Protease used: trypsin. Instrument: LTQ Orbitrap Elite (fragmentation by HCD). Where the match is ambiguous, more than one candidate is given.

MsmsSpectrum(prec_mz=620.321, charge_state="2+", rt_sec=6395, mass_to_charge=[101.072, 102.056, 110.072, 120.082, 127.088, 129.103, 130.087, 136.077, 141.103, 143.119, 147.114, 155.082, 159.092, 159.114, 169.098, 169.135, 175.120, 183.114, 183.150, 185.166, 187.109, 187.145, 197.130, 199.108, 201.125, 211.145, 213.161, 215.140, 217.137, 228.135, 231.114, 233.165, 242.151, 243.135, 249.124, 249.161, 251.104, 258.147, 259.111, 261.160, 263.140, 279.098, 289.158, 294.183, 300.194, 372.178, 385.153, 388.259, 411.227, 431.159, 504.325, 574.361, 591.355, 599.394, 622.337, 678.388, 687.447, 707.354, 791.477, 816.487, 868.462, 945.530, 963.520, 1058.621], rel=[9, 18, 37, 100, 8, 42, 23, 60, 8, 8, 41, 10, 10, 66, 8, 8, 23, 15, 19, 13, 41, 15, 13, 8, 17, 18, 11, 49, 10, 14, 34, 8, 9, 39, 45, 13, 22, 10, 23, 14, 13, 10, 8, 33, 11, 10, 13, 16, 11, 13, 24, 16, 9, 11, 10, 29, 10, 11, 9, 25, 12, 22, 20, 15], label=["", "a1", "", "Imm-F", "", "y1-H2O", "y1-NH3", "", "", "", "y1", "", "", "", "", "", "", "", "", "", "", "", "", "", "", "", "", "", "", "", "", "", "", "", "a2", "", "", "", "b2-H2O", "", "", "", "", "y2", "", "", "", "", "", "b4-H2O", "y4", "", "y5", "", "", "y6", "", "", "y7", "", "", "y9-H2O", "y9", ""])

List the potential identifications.
1. EFGDISSPIFK [99%]

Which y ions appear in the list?
y1, y2, y4, y5, y6, y7 and y9.

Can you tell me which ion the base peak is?
The ion observed at m/z 120.082 is Imm-F. It represents the immonium ion of phenylalanine.

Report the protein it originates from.
Uncharacterized protein (CAALFM_CR09330CA, A0A1D8PTZ1), residues 72 to 82.

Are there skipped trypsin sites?
Zero.